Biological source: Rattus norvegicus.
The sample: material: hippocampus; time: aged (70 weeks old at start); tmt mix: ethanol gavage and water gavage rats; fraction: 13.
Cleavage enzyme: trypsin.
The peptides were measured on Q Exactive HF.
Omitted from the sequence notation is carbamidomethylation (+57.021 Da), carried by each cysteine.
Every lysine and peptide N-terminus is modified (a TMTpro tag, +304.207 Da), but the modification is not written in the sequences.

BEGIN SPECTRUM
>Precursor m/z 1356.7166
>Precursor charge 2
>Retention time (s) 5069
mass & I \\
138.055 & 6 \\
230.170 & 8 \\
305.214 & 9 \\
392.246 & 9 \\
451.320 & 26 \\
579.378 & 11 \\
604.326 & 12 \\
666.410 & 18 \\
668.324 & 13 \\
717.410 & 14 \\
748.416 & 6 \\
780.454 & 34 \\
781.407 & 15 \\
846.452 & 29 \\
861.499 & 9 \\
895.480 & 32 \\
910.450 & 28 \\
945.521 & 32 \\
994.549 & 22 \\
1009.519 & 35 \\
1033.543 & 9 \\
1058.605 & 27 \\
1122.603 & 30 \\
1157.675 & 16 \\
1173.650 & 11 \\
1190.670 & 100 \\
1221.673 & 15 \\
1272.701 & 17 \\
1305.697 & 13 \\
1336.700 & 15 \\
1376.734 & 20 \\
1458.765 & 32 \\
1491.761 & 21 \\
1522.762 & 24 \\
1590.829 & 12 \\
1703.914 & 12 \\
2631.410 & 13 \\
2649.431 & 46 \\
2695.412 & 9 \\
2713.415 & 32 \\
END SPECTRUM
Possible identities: {"SM(ox)EIEVLVDADPVVDNSQK": "99%"}
Modified residues: oxidation on M2
Elemental formula: C104[13C]14H196N24[15N]4O41S
Intensity explained: 84%
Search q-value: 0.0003
Observed mass: 2711.419 Da
Order not fixed by the main ion series: M2-E3, P12-V13
Assigned peaks:
305.214,whole tag
392.246,b1
451.320,y1
579.378,y2
604.326,b3-CH4SO
666.410,y3
668.324,b3
717.410,b4-CH4SO
780.454,y4
781.407,b4
846.452,b5-CH4SO
895.480,y5
910.450,b5
945.521,b6-CH4SO
994.549,y6
1009.519,b6
1058.605,b7-CH4SO
1122.603,b7
1157.675,b8-CH4SO
1173.650,y8-NH3
1190.670,y8
1221.673,b8
1272.701,b9-CH4SO
1305.697,y9
1336.700,b9
1376.734,y10
1458.765,b11-CH4SO
1491.761,y11
1522.762,b11
1590.829,y12
1703.914,y13